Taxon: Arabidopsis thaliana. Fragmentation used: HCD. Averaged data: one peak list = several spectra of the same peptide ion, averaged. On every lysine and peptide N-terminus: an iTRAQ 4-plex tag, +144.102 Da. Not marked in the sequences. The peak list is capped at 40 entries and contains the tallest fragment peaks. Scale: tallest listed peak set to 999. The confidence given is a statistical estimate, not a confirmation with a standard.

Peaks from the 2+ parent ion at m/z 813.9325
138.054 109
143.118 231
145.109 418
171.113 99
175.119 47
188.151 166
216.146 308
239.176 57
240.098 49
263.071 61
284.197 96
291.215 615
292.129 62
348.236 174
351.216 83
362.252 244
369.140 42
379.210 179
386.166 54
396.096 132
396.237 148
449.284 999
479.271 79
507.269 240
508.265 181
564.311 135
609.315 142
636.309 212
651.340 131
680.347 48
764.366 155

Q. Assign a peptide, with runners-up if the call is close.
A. AYQEQVLSN(deam)SAK
Certainty: 0.99

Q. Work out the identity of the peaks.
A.
- y1, 291.22
- y2, 362.25
- y3, 449.28
- y4, 564.31
- y5, 651.34
- b1, 216.15
- b2, 379.21
- b3, 507.27
- b4, 636.31
- b5, 764.37
- a1, 188.15
- a2, 351.22
- a3, 479.27
- int YQ, 292.13
- int QEQ, 386.17
- whole tag, 145.11

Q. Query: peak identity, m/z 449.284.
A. You are looking at y3 at m/z 449.284, which corresponds to the last 3 residues (SAK), charge 1+.

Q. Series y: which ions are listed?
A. y1, y2, y3, y4 and y5.

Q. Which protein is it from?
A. Serine hydroxymethyltransferase 1, mitochondrial (SHM1, Q9SZJ5), residues 354 to 365.